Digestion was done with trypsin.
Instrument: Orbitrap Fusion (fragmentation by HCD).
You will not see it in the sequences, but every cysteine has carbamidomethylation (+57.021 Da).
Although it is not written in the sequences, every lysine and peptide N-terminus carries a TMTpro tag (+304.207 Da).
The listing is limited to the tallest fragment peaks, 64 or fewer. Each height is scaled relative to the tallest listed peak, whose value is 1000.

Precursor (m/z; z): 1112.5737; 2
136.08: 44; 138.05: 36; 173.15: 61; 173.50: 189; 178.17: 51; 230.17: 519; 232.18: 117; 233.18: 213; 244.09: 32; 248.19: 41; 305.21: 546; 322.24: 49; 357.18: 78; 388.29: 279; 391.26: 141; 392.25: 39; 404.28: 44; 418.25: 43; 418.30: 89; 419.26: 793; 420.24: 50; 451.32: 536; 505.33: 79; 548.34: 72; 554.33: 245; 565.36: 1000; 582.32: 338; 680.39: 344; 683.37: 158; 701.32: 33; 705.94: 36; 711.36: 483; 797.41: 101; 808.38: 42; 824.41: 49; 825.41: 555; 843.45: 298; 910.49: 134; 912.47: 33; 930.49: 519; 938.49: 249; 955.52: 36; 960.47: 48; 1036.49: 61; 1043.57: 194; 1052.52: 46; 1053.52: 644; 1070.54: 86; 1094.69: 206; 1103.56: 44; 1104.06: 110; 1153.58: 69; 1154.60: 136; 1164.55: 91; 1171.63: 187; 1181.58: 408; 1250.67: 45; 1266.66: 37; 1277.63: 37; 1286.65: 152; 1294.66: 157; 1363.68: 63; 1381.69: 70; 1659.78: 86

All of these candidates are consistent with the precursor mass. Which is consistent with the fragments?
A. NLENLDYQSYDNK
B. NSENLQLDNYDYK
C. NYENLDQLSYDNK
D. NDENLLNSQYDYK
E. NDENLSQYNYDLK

Answer: C

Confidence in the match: 99%
What each peak is: 136.08 imm. Y, 244.09 EN internal, 305.21 whole tag, 357.18 ENL internal, 391.26 a1, 419.26 b1, 451.32 y1, 548.34 y2-NH3, 554.33 a2, 565.36 y2, 582.32 b2, 680.39 y3, 683.37 a3, 711.36 b3, 797.41 a4, 808.38 b4-NH3, 825.41 b4, 843.45 y4, 910.49 a5, 912.47 y5-H2O, 930.49 y5, 938.49 b5, 1036.49 b6-NH3, 1043.57 y6, 1053.52 b6, 1103.56 p-H2O 2+, 1104.06 p-NH3 2+, 1153.58 a7, 1154.60 y7-NH3, 1164.55 b7-NH3, 1171.63 y7, 1181.58 b7, 1266.66 a8, 1277.63 b8-NH3, 1286.65 y8, 1294.66 b8, 1363.68 b9-H2O, 1381.69 b9, 1659.78 b11